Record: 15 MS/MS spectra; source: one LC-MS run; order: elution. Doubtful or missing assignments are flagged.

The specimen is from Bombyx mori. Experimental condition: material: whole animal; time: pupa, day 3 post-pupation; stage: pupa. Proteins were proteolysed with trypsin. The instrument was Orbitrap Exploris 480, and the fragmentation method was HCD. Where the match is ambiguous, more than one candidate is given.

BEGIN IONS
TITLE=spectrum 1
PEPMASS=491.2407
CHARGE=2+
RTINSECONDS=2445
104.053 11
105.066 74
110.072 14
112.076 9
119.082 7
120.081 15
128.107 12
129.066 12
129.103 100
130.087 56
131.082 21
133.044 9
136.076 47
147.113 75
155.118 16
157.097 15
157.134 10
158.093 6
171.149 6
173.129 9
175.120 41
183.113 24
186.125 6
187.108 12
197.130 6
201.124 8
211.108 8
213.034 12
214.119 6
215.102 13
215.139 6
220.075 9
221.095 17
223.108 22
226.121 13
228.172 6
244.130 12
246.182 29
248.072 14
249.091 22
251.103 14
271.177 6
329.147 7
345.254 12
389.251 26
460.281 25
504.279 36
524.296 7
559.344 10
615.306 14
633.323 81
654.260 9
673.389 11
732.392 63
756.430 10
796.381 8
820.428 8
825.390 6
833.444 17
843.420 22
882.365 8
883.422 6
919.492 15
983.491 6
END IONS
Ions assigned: 104.053: immonium M; 158.093: y1-NH3; 175.120: y1; 221.095: a2; 244.130: y4-NH3++; 249.091: b2; 271.177: y2-NH3; 389.251: y3; 504.279: y4; 615.306: y5-H2O; 633.323: y5; 732.392: y6; 833.444: y7
Proposed peptide: M[+15.9949]TVEDTLR picked at isotope +1
Assignment confidence: 99%
Intensity explained: 28% | Species: Bombyx mori

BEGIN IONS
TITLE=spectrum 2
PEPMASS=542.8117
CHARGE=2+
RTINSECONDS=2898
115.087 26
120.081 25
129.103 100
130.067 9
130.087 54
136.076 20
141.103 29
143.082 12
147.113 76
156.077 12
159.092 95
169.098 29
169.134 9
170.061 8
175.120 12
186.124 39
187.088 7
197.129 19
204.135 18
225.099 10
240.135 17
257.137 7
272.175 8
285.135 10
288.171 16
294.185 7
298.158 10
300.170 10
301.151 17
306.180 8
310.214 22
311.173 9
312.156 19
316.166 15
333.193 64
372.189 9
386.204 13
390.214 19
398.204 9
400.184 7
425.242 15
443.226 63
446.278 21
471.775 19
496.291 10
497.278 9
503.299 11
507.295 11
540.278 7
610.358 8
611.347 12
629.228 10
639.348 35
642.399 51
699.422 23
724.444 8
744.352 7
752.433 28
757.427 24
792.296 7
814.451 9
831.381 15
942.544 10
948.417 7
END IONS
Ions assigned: 115.087: a2; 129.103: y1-H2O; 130.087: y1-NH3; 143.082: b2; 147.113: y1; 159.092: immonium W; 169.134: int PV-CO; 197.129: int PV; 272.175: int LW-CO; 300.170: int LW; 301.151: int K[+57.0215]D; 310.214: int PVL; 311.173: b3-NH3; 312.156: int DPV; 316.166: y2-NH3; 333.193: y2; 372.189: int AK[+57.0215]D; 398.204: int K[+57.0215]DP; 425.242: int DPVL; 443.226: b4; 446.278: y3; 471.775: y7++; 496.291: int PVLW; 507.295: y8++; 540.278: b5; 639.348: b6; 642.399: y5; 752.433: b7; 757.427: y6; 942.544: y7
Proposed peptide: AAK[+57.0215]DPVLWK
Assignment confidence: 75%

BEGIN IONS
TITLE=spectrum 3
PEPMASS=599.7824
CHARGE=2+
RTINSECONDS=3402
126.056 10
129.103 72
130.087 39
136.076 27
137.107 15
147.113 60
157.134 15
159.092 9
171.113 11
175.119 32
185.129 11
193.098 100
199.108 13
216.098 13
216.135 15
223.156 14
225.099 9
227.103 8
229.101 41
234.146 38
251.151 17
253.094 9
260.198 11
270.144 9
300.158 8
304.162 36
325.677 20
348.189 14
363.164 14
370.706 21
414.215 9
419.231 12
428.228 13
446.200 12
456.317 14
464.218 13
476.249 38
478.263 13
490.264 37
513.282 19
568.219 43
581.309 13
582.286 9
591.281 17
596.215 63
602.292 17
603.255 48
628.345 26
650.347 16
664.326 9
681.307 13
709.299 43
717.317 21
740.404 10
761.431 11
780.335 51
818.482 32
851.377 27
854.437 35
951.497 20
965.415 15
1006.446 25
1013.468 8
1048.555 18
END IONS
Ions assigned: 129.103: y1-H2O; 130.087: y1-NH3; 147.113: y1; 216.135: y2-H2O; 229.101: a2; 234.146: y2; 348.189: y3; 370.706: y7++; 419.231: y4; 428.228: y8++; 490.264: y5; 568.219: a5; 596.215: b5; 681.307: a6; 709.299: b6; 740.404: y7; 780.335: b7; 851.377: b8; 965.415: b9
Proposed peptide: C[+39.9949]ISDHLAANSK
Assignment confidence: 70%

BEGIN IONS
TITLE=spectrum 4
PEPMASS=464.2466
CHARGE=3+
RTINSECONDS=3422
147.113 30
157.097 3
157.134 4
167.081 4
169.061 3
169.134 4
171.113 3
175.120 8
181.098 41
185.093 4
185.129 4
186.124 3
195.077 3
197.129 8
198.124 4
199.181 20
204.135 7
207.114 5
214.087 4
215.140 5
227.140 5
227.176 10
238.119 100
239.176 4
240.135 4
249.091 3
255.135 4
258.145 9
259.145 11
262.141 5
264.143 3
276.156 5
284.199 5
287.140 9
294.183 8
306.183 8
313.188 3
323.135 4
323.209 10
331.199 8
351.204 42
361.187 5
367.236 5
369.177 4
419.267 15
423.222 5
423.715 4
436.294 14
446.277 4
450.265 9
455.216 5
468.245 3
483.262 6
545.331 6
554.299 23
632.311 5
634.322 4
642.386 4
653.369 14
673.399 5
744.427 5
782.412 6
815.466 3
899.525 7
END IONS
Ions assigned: 147.113: y1; 185.093: b2-CH4SO; 186.124: y2-H2O; 204.135: y2; 249.091: b2; 450.265: y8++; 545.331: y5; 899.525: y8
Proposed peptide: TM[+15.9949]EIPEKDILGK picked at isotope +1
Assignment confidence: 30%

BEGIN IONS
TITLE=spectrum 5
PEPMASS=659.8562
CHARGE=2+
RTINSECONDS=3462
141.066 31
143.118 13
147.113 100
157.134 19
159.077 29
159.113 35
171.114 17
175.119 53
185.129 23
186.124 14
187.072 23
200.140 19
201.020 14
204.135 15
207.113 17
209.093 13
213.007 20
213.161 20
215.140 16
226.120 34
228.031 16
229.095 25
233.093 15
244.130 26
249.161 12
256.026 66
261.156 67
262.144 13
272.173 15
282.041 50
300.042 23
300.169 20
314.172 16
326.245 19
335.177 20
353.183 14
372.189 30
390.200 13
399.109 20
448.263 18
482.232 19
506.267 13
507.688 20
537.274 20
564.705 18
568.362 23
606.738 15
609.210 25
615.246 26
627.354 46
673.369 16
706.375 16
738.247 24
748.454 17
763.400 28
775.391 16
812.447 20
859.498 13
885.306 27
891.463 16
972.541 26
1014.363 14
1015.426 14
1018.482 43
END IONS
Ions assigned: 157.134: a2; 175.119: y1; 185.129: b2; 314.172: b3; 706.375: y6; 763.400: y7; 891.463: y8
Proposed peptide: IAELQGTETSLR picked at isotope +1
Assignment confidence: 80%

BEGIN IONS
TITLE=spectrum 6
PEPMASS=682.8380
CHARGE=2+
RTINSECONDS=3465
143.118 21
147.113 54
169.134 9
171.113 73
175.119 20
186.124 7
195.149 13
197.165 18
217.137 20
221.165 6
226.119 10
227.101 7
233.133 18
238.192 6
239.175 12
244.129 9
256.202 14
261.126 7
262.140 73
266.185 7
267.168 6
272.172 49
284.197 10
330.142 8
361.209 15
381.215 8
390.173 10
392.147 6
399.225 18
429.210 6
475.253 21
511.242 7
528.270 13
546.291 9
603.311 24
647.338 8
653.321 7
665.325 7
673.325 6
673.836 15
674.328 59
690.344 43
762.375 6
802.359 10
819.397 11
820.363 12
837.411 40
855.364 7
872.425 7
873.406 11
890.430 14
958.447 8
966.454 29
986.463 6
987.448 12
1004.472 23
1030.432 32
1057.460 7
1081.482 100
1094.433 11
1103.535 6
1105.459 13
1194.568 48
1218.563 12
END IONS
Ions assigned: 143.118: a1; 147.113: y1; 171.113: b1; 244.129: y2-H2O; 256.202: a2; 262.140: y2; 266.185: b2-H2O; 267.168: b2-NH3; 284.197: b2; 330.142: int SGAN; 361.209: y3; 381.215: b3-H2O; 392.147: int DEF; 399.225: b3; 475.253: y4; 511.242: b4-NH3; 528.270: b4; 546.291: y5; 603.311: y6; 673.836: prec-H2O++; 674.328: prec-NH3++; 690.344: y7; 762.375: b6; 802.359: b7-NH3; 819.397: b7; 837.411: y8; 872.425: b8-H2O; 873.406: b8-NH3; 890.430: b8; 966.454: y9; 986.463: b9-H2O; 987.448: b9-NH3; 1004.472: b9; 1081.482: y10; 1103.535: b10; 1194.568: y11; 1218.563: b11
Proposed peptide: [+42.0106]-KLDEFSGANVDK
Assignment confidence: 90%
Error: -0.4 ppm | Intensity explained: 72% | Species: Bombyx mori

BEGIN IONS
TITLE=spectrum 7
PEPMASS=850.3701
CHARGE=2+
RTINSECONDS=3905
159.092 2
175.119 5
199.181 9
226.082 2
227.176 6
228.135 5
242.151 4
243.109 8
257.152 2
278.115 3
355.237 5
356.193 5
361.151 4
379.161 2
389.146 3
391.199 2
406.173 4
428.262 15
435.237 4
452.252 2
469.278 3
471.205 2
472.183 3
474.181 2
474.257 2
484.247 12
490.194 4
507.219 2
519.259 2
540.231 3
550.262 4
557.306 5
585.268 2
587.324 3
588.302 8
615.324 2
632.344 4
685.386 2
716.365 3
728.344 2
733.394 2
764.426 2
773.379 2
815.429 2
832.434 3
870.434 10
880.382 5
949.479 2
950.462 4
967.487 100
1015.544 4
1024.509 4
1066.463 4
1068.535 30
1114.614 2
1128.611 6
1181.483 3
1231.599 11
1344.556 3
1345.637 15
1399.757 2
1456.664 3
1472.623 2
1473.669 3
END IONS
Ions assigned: 159.092: immonium W; 175.119: y1; 228.135: b2; 356.193: b3; 435.237: y3; 519.259: b4; 550.262: y4; 880.382: y8; 1066.463: y9; 1181.483: y10; 1344.556: y11; 1472.623: y12
Proposed peptide: VQQYDWGGTN[+0.9840]DYPR
Assignment confidence: 85%
Error: -1.0 ppm | Intensity explained: 11% | Species: Bombyx mori

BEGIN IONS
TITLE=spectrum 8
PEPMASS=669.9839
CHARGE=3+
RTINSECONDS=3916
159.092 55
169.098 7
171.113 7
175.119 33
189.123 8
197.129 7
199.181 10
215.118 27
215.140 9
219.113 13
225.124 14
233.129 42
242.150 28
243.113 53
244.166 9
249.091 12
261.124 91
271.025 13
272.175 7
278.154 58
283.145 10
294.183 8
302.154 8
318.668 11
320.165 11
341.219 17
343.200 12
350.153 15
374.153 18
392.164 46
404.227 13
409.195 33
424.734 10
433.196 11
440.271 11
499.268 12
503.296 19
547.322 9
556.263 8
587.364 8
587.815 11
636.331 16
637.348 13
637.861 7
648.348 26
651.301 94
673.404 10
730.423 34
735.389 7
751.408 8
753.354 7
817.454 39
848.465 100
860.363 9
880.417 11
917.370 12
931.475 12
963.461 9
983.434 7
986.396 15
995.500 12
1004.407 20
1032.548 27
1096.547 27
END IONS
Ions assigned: 159.092: immonium W; 175.119: y1; 404.227: y4; 503.296: y5; 673.404: y7; 730.423: y8; 817.454: y9; 860.363: b8; 986.396: b10-H2O; 1004.407: b10
Proposed peptide: RPAMSSDDGSWSGGLVSAAR picked at isotope +1
Assignment confidence: 90%
Intensity explained: 19%

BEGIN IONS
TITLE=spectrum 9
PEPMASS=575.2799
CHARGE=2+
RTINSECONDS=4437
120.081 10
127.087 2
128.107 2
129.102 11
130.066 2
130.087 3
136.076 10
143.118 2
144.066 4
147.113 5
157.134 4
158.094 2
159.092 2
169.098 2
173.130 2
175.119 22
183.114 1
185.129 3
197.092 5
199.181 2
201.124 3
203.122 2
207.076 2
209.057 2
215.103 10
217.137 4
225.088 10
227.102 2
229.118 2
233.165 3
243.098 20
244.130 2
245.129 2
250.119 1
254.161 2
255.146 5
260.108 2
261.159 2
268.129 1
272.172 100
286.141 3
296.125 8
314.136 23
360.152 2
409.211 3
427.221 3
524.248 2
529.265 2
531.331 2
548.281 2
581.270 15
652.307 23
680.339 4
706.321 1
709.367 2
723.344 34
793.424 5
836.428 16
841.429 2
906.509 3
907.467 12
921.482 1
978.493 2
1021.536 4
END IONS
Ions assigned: 120.081: immonium F; 144.066: a1; 157.134: int AL-CO; 158.094: y1-NH3; 175.119: y1; 185.129: int AL; 215.103: a2; 225.088: b2-H2O; 243.098: b2; 286.141: a3; 296.125: b3-H2O; 314.136: b3; 360.152: y3-NH3; 409.211: b4-H2O; 427.221: b4; 524.248: y4; 581.270: y5; 652.307: y6; 706.321: y7-NH3; 723.344: y7; 836.428: y8; 907.467: y9
Proposed peptide: [+42.0106]-EAALAAGFSDR
Assignment confidence: 85%
Error: -0.8 ppm | Intensity explained: 52% | Species: Bombyx mori

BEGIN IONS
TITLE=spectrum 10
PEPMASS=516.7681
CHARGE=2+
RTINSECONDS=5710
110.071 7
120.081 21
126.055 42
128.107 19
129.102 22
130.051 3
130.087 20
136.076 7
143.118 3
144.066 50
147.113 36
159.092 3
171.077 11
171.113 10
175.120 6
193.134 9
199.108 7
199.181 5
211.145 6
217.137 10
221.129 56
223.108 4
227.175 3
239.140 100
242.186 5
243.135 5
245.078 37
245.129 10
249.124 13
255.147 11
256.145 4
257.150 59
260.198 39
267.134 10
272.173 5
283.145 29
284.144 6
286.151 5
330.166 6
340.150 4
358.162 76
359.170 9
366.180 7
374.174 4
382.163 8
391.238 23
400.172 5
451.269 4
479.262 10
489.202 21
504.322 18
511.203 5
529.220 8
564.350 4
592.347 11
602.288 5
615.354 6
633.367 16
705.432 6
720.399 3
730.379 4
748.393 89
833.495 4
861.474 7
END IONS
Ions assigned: 129.102: y1-H2O; 130.087: y1-NH3; 144.066: a1; 147.113: y1; 242.186: y2-H2O; 257.150: a2; 260.198: y2; 267.134: b2-H2O; 340.150: int IDE-H2O; 358.162: int IDE; 374.174: int ELM; 382.163: b3-H2O; 391.238: y3; 400.172: b3; 489.202: int DELM; 504.322: y4; 511.203: b4-H2O; 529.220: b4; 615.354: y5-H2O; 633.367: y5; 730.379: y6-H2O; 748.393: y6; 861.474: y7
Proposed peptide: [+42.0106]-EIDELMLK
Assignment confidence: 85%
Error: +0.7 ppm | Intensity explained: 51%

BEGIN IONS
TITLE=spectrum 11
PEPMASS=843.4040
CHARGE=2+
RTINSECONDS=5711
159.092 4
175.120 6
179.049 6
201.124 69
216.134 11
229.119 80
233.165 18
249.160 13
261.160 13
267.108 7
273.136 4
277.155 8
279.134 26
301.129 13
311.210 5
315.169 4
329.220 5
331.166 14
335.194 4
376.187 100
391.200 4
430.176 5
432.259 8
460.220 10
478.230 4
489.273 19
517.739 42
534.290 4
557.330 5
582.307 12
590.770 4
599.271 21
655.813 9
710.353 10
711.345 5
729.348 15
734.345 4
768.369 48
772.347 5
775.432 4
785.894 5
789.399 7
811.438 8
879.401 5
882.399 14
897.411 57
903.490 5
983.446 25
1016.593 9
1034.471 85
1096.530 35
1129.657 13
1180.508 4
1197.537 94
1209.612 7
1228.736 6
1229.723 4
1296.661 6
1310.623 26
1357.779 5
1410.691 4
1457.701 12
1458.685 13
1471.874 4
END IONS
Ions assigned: 201.124: a2; 229.119: b2; 233.165: int IF-CO; 249.160: int IY-CO; 261.160: int IF; 267.108: int HE; 273.136: int YH-CO; 277.155: int IY; 279.134: y2; 301.129: int YH; 376.187: b3; 430.176: int YHE; 489.273: b4; 517.739: y8++; 582.307: y4; 599.271: y9++; 655.813: y10++; 711.345: y5; 729.348: y11++; 768.369: y6; 785.894: y12++; 789.399: b6; 879.401: y7-H2O; 897.411: y7; 1034.471: y8; 1180.508: y9-NH3; 1197.537: y9; 1310.623: y10
Proposed peptide: DIFIYHEGERFPY
Assignment confidence: 99%
Error: +2.9 ppm | Intensity explained: 73% | Species: Bombyx mori

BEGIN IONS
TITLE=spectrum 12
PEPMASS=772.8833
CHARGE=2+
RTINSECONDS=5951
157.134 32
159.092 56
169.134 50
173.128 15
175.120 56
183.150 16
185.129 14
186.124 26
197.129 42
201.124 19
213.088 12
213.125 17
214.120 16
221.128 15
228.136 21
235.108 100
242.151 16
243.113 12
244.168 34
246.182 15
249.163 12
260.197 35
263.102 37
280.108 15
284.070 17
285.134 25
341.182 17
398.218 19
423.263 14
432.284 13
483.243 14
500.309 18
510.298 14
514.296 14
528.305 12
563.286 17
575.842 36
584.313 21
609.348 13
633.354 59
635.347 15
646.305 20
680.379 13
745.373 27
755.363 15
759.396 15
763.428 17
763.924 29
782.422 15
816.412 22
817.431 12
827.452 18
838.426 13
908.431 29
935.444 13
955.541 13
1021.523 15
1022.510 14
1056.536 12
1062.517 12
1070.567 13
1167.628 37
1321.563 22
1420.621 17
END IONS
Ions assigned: 159.092: immonium W; 235.108: a2; 260.197: y2; 263.102: b2; 341.182: int PDK; 423.263: y3; 584.313: y9++; 609.348: y4; 680.379: y5; 745.373: int PDKFAW; 827.452: y6; 935.444: b8; 955.541: y7; 1070.567: y8; 1167.628: y9
Proposed peptide: DFNPDKFAWYIK picked at isotope +1
Assignment confidence: 99%
Intensity explained: 30%

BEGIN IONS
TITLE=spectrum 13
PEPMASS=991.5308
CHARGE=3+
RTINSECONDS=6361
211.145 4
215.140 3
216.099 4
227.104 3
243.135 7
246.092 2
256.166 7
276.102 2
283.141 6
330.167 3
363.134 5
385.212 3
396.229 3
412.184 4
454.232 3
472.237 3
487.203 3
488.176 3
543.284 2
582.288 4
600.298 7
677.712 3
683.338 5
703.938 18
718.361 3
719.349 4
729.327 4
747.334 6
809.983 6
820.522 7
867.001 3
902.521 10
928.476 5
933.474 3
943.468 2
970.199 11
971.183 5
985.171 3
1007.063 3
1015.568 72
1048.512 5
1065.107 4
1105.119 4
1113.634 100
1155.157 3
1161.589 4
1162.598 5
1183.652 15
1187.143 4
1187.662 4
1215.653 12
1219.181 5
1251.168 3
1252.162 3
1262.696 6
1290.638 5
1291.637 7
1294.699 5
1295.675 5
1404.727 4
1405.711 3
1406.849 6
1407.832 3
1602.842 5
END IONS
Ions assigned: 211.145: int PL; 215.140: int LE-CO; 227.104: int PE; 243.135: int LE; 256.166: b3; 283.141: int ANP; 363.134: int AAGM[+31.9898]; 385.212: b4; 412.184: int PEAN; 703.938: y12++; 719.349: a8; 729.327: b8-H2O; 747.334: b8; 809.983: y14++; 820.522: y7; 867.001: y15++; 902.521: y16++; 943.468: b10; 1007.063: y18-NH3++; 1015.568: y18++; 1065.107: y19++; 1105.119: y20-NH3++; 1113.634: y20++; 1294.699: y24++
Proposed peptide: AALEAAGM[+31.9898]PVPEANPDAVFLRPPLPIQR
Assignment confidence: 35%

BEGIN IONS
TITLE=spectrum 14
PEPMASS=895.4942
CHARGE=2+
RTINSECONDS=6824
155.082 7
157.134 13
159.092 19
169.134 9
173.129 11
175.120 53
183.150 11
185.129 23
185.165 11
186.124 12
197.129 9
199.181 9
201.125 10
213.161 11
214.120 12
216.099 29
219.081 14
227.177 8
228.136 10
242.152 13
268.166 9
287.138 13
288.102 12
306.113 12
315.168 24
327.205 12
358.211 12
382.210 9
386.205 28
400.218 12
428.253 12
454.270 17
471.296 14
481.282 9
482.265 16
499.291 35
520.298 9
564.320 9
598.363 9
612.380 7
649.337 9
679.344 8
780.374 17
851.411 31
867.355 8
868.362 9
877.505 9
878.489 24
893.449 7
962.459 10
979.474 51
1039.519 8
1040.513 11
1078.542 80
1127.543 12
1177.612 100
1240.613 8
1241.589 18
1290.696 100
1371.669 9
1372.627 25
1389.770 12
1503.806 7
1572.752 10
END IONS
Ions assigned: 157.134: a2; 175.120: y1; 185.129: b2; 185.165: int VI-CO; 186.124: int NV-CO; 213.161: int VI; 214.120: int NV; 216.099: int TN; 228.136: int VQ; 268.166: b3-H2O; 287.138: int ATN; 315.168: int TNV; 327.205: int NVI; 382.210: b4-H2O; 386.205: int ATNV; 400.218: b4; 428.253: int TNVI; 471.296: a5; 481.282: b5-H2O; 482.265: b5-NH3; 499.291: b5; 520.298: y4; 612.380: b6; 649.337: y5; 780.374: y6; 851.411: y7; 979.474: y8; 1078.542: y9; 1177.612: y10; 1290.696: y11; 1389.770: y12; 1503.806: y13
Proposed peptide: IATNVIVVQAMEMTIR picked at isotope +1
Assignment confidence: 99%
Intensity explained: 68%

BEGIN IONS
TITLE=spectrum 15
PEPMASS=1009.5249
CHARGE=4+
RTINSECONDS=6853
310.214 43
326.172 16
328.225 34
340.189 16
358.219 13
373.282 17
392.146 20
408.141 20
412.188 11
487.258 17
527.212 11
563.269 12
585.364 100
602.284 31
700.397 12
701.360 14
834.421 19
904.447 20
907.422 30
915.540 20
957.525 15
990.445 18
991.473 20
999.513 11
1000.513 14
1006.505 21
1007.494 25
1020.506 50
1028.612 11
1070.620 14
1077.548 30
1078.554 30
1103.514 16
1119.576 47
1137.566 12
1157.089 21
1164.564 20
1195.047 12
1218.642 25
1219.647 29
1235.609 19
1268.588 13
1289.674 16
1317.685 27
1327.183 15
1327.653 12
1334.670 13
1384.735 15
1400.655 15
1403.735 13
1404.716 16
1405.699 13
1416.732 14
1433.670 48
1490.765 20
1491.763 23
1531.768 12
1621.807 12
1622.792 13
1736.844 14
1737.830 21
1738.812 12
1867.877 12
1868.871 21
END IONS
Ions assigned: 310.214: b3; 563.269: y5; 834.421: y8; 1020.506: y9; 1077.548: y10; 1078.554: y10 isotope; 1164.564: y11; 1235.609: y12; 1334.670: y13; 1404.716: y27-H2O++; 1405.699: y14
Proposed peptide: VPISEAIKPIC[+57.0215]LPFNDDSLYVGVTAVASGWGTLTEEGK picked at isotope +1
Assignment confidence: 35%
Could also be: VPISEAIKPIC[+57.0215]LPFN[+0.9840]DDSLYVGVTAVASGWGTLTEEGK - 25%